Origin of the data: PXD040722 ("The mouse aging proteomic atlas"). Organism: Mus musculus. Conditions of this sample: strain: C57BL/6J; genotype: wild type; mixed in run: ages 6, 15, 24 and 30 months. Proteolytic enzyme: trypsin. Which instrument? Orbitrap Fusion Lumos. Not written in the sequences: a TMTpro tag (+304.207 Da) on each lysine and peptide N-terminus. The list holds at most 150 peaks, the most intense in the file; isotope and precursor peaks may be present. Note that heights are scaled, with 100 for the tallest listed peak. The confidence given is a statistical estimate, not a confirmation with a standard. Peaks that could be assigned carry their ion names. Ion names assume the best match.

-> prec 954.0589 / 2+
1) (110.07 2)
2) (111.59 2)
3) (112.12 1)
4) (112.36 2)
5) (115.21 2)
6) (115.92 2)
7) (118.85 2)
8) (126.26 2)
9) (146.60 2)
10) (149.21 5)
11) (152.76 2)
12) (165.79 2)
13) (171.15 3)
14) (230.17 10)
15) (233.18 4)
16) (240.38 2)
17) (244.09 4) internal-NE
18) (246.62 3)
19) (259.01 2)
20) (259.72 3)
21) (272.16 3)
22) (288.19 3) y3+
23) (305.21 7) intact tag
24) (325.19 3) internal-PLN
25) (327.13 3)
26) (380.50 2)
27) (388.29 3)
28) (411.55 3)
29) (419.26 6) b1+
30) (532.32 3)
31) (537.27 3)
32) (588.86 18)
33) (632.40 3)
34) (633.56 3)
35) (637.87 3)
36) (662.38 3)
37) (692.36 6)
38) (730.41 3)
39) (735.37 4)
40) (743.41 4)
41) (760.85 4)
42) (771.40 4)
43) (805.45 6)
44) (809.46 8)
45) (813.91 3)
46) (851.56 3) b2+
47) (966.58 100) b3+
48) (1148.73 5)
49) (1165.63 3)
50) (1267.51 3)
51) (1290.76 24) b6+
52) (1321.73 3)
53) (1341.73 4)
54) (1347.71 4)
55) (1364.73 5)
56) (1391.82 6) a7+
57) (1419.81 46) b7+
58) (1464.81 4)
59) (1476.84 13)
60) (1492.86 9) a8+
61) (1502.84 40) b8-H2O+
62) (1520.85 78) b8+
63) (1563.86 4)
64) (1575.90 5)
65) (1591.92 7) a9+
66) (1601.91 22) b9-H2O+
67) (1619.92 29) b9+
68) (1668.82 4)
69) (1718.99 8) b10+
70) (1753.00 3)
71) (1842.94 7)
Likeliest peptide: NKDPLNETVVGL
Match confidence: confident
Alternative assignments: none
Formula: C72[13C]14H145N17[15N]4O26 | Calculated mass: 1906.1021 Da | Mass error: +0.6 ppm | Share of listed intensity explained: 65% | Measured neutral mass: 1906.103 Da | Cleavage: one end was not made by the enzyme | Residues the ladder does not order: P4-N6, G11-L12